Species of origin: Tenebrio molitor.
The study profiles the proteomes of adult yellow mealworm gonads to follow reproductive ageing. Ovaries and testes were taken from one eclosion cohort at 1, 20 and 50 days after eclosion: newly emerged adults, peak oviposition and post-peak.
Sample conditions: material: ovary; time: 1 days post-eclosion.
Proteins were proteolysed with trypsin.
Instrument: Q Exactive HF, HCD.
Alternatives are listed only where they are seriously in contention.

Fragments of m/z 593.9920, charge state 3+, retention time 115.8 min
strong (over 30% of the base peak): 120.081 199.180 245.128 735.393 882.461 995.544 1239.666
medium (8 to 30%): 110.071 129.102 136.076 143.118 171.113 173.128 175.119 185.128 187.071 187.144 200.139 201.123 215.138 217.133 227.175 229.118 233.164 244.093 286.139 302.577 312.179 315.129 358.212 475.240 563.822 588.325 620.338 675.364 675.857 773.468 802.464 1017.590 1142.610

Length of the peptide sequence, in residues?
A total of 14 residues.

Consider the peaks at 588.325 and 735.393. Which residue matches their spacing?
Observed difference: 147.068. Matching residue: phenylalanine (F). Residue mass: 147.068.

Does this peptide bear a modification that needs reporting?
Negative.

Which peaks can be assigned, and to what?
175.119 [y1], 312.179 [y2], 475.240 [y3], 588.325 [y4], 735.393 [y5], 882.461 [y6], 995.544 [y7], 1142.610 [y8], 1239.666 [y9], 620.338 [y9++], 227.175 [b2], 675.857 [y10-NH3++], 199.180 [a2], 185.128 [IA internal], 187.071 [AD internal], 217.133 [PF-CO internal], 244.093 [DQ internal], 245.128 [PF internal], 315.129 [ADQ internal], 358.212 [PFI internal], 110.071 [Imm-H], 120.081 [Imm-F], 136.076 [Imm-Y]

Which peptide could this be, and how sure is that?
IIADQPFIFFIYHR
Reliability: 99%

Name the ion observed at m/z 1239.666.
The signal at m/z 1239.666 is annotated y9: the last 9 residues (PFIFFIYHR), charge 1+.

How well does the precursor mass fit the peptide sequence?
Theoretical m/z = 593.9909, thus error = +1.9 ppm.

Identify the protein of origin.
Serpin domain-containing protein (GEV33_006808, A0A8J6HJU4), residues 785 to 798 (other genes whose proteins hold it: 1).

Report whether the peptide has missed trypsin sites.
None.